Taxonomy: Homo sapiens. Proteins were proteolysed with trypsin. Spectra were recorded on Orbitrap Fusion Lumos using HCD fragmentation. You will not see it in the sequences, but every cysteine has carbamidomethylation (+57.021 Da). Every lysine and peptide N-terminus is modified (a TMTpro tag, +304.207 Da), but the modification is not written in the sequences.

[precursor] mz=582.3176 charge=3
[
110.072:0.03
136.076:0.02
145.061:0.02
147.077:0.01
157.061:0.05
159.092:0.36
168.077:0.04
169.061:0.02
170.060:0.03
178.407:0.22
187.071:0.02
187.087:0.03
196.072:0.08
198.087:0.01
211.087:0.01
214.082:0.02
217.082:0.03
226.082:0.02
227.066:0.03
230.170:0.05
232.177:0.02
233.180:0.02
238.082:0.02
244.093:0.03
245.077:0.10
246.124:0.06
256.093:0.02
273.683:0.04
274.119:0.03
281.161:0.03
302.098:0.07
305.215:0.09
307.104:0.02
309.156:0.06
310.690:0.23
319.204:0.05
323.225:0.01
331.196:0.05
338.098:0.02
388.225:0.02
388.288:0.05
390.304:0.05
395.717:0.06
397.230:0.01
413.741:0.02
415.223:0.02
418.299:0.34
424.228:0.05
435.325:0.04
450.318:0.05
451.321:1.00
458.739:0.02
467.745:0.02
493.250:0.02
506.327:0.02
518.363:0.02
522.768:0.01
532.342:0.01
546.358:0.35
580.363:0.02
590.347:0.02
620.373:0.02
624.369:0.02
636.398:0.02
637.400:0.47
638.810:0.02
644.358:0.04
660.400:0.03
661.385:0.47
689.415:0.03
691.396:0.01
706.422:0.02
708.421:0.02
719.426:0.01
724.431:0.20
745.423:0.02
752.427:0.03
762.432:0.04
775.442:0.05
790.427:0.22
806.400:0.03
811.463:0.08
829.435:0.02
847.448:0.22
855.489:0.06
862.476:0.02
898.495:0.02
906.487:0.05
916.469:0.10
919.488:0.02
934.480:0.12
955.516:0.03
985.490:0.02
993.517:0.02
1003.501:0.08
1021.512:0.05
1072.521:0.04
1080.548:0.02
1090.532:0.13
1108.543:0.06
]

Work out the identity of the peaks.
* 145.061 = int. GS
* 159.092 = imm. W
* 169.061 = int. EG-18
* 187.071 = int. EG
* 217.082 = int. DE-28
* 227.066 = int. DE-18
* 244.093 = int. QD
* 245.077 = int. DE
* 246.124 = int. SW-28
* 274.119 = int. SW
* 302.098 = int. DEG
* 305.215 = whole tag
* 310.690 = y2-17^2+
* 319.204 = y2^2+
* 390.304 = a1
* 397.230 = y4-18^2+
* 418.299 = b1
* 451.321 = y1
* 518.363 = a2
* 546.358 = b2
* 620.373 = y2-17
* 637.400 = y2
* 644.358 = b3-17
* 661.385 = b3
* 706.422 = y3-18
* 724.431 = y3
* 762.432 = a4
* 790.427 = b4
* 811.463 = y4
* 829.435 = b5-18
* 847.448 = b5
* 898.495 = y5
* 906.487 = a6
* 916.469 = b6-18
* 934.480 = b6
* 955.516 = y6
* 993.517 = a7
* 1003.501 = b7-18
* 1021.512 = b7
* 1080.548 = a8
* 1090.532 = b8-18
* 1108.543 = b8

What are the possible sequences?
LQDEGSSSWK
Confidence: 0.99

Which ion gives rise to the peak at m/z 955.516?
m/z 955.516 corresponds to y6, i.e. the last 6 residues (GSSSWK), charge 1+.

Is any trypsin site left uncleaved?
Zero missed sites.

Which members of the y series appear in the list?
y1, y2, y3, y4, y5 and y6.

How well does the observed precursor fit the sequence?
The calculated m/z is 582.3169, so the error is +1.2 ppm.